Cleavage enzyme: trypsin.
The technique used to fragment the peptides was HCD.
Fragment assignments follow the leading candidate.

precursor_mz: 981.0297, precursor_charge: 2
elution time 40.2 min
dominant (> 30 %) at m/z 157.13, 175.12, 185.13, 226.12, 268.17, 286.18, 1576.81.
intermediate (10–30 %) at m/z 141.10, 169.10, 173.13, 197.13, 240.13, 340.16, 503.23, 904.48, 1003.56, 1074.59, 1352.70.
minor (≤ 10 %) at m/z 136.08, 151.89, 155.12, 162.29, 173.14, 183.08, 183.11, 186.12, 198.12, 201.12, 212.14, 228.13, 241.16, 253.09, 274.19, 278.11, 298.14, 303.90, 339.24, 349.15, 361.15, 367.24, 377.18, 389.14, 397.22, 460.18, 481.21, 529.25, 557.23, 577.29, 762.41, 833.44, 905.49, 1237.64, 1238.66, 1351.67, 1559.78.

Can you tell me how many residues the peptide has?
Its length is 18 residues.

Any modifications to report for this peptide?
The answer is yes: carbamidomethylation on K13.

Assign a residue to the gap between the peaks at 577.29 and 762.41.
Gap 185.12: lysine (K) with carbamidomethylation, residue mass 185.12.

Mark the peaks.
175.12 (y1 +R) | 377.18 (y3 +SD) | 577.29 (y5 +SL) | 762.41 (y6 +K(cam)) | 833.44 (y7 +A) | 904.48 (y8 +A) | 1003.56 (y9 +V) | 1074.59 (y10 +A) | 1237.64 (y11 +Y) | 1351.67 (y12 +N) | 1576.81 (y14 +PQ) | 185.13 (b2 +AL) | 286.18 (b3 +T) | 1559.78 (y14-NH3) | 268.17 (b3-H2O) | 367.24 (b4-H2O) | 157.13 (a2) | 173.13 (internal TV-CO) | 183.11 (internal TV-H2O) | 197.13 (internal VP) | 198.12 (internal PQ-CO) | 201.12 (internal TV) | 226.12 (internal PQ) | 278.11 (internal NY) | 340.16 (internal PQN) | 349.15 (internal NYA) | 503.23 (internal PQNY) | 136.08 (Imm-Y) | 1238.66 (y11 M+1)

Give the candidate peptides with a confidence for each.
ALTVPQNYAVAAK(cam)SLSDR - 0.90

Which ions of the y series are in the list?
y1, y3, y5, y6, y7, y8, y9, y10, y11, y12 and y14.

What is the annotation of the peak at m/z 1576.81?
The ion y14 gives the peak at m/z 1576.81; it corresponds to the last 14 residues (PQNYAVAAKSLSDR), charge 1+.